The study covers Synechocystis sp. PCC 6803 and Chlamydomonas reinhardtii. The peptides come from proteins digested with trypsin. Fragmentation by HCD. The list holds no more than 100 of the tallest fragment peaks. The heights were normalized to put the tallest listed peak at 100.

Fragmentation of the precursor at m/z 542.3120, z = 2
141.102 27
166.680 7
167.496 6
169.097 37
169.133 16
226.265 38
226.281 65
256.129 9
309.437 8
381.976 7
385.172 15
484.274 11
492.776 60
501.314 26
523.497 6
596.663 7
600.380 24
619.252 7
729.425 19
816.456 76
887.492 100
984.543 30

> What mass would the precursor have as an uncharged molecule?
The calculation (m/z − 1.00728) × 2 returns 1082.609 Da.

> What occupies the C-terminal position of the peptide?
R (arginine).

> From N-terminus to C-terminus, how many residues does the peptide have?
11 amino acid residues.

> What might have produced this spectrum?
#1 VPASEVAGVVR, 99%

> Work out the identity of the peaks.
141.102 internal-PA-CO, 169.097 internal-PA, 169.133 a2, 256.129 internal-PAS, 385.172 internal-PASE, 492.776 y10^2+, 501.314 y5, 600.380 y6, 729.425 y7, 816.456 y8, 887.492 y9, 984.543 y10

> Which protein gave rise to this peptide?
Glycine--tRNA ligase (CHLRE_05g233800v5, A0A2K3DRT1, Chlamydomonas reinhardtii), residues 656 to 666.